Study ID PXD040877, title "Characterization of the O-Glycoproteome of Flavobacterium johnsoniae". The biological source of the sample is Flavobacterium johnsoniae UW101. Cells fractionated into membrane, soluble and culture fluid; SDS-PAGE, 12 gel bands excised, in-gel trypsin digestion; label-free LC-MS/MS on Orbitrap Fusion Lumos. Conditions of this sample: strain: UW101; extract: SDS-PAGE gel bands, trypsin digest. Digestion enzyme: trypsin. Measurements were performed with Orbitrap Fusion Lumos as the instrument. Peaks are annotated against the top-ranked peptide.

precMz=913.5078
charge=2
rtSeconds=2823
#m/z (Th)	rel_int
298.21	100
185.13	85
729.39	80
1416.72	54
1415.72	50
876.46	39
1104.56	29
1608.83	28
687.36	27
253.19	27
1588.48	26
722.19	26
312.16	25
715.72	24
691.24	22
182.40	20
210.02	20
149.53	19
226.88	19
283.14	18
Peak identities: 729.39: y7; 876.46: y8 +F; 1104.56: y10 +ID; 1415.72: y13 +PDV; 185.13: b2 +AL; 298.21: b3 +I; 283.14: int. PAN; 312.16: int. PDV; 1416.72: y13 isotope
Possible identities: {"ALILPDVIDFPANVNSK": "high"}
Modifications: none | Calculated mass: 1824.9985 Da | Precursor error: +1.4 ppm | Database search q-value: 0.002 | Measured neutral mass: 1825.001 Da | Specificity: one end was not made by the enzyme